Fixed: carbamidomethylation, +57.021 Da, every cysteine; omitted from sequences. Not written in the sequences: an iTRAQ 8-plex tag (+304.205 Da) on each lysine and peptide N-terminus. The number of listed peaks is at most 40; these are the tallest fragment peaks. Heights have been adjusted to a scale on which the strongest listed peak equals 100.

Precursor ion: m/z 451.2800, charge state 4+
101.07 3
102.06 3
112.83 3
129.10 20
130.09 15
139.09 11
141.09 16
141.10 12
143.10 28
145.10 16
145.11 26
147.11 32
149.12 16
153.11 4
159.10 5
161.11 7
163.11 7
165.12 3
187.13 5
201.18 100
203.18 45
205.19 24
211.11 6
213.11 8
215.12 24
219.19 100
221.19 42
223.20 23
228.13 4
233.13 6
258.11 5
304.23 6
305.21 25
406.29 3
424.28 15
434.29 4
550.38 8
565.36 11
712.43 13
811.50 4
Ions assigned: {"550.38": "y2+", "565.36": "b2+", "712.43": "b3+", "811.50": "b4+", "434.29": "y1-NH3+", "424.28": "a1+", "101.07": "imm(Q)", "102.06": "imm(E)"}
Candidate: FLFVQEAIVK
Posterior probability: 90%
Formula: C73[13C]14H140N18[15N]2O20
Calculated mass: 1801.0963 Da
Backbone bonds with an ion: 4 of 9
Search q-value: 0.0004
Protein: Ribulose bisphosphate carboxylase large chain (cbbL, B0JVL8)
Organism: Microcystis aeruginosa
Order taken from the database: F1-L2, Q5-I8, V9-K10

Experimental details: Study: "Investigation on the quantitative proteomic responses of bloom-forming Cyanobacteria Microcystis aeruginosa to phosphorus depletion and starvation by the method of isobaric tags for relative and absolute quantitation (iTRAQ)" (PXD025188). Sample organism: Microcystis aeruginosa. Peptides were produced with trypsin as the protease. Tandem mass spectra were obtained on Q Exactive HF by means of HCD fragmentation.